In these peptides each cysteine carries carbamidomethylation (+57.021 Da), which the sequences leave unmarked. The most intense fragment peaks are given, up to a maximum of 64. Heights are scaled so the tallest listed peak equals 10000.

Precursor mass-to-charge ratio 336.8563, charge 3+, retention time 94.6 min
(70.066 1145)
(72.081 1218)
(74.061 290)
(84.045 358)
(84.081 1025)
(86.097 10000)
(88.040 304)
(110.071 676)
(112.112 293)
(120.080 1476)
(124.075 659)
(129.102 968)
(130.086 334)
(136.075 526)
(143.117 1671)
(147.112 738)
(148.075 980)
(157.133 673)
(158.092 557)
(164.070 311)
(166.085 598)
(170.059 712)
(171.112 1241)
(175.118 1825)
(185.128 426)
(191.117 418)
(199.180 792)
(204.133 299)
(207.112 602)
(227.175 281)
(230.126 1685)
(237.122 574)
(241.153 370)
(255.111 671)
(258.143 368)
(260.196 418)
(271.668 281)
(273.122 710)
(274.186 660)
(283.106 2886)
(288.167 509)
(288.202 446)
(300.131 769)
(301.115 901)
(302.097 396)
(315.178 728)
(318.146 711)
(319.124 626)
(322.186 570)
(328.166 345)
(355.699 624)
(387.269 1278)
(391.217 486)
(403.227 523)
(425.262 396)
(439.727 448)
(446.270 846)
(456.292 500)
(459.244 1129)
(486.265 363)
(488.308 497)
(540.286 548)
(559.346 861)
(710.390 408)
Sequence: LNAGLDHLR
Confidence: 99%
Mods: none | Chemical formula: C43H73N15O13 | Mass error: -4.1 ppm | Matched intensity: 30% | Backbone bonds with an ion: 6 of 8 | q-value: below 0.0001 | Measured neutral mass: 1007.547 Da | Residues the ladder does not order: L1-N2, G4-L5
Assignments:
ion	m/z
immonium L/I	86.097
immonium D	88.040
immonium H	110.071
y1-NH3	158.092
y1	175.118
y2	288.202
y6++	355.699
y7++	391.217
y3	425.262
y8-NH3++	439.727
y4	540.286
y6	710.390

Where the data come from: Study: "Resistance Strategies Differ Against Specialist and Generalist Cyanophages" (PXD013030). Recorded for this sample: organism: Synechococcus; treatment: cyanophage infection. The protein sample was treated with trypsin for digestion. Acquisition details: instrument Q Exactive, fragmentation HCD.